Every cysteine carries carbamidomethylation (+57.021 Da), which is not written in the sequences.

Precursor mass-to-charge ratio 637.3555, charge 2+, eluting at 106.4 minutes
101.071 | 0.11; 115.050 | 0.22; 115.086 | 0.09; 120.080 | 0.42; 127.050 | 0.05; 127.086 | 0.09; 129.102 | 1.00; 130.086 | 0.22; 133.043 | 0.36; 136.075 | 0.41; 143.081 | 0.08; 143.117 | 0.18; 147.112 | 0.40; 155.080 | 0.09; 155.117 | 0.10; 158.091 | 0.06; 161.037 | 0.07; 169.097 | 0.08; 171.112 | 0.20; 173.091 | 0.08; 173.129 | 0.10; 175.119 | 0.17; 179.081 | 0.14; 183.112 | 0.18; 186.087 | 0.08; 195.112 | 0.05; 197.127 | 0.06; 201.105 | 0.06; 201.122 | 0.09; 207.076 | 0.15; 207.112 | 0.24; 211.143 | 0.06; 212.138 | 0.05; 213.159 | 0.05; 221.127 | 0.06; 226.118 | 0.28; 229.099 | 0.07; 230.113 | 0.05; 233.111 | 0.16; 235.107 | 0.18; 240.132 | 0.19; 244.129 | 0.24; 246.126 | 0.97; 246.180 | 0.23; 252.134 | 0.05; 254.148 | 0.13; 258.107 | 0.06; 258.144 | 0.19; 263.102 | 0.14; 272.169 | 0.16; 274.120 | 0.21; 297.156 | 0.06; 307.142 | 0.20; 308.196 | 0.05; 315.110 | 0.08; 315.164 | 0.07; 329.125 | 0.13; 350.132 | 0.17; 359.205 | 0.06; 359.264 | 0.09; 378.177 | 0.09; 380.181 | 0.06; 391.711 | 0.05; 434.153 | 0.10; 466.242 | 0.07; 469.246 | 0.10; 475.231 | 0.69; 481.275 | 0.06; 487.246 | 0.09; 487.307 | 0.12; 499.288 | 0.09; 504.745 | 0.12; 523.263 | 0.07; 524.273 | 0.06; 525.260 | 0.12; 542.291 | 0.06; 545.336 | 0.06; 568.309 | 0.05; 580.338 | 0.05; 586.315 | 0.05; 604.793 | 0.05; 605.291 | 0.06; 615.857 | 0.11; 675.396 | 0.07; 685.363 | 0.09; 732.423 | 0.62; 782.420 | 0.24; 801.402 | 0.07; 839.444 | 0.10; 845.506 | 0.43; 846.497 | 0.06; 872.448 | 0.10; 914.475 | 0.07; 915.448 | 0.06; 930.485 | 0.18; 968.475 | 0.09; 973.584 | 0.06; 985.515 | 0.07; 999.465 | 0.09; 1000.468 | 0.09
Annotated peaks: y1 147.112, y2 246.180, y3 359.264, y7 732.423, b2 258.144, b5 542.291, b6^2 315.164, b8 801.402, b9 915.448, y1-H2O 129.102, y1-NH3 130.086, b2-H2O 240.132, b5-NH3 525.260
Rank 1: KEVANSTANLVK (secure)
Calculated mass: 1272.7038 Da
Precursor error: -5.7 ppm
Matched intensity: 22%
Cleavages seen: 7 of 11
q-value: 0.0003

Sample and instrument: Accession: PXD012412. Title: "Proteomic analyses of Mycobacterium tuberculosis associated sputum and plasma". Species listed for the study: Mycobacterium tuberculosis and Homo sapiens. Recorded for this sample: extract: FASP tryptic digest. The protease here was trypsin. Fragmentation: HCD; instrument: Q Exactive.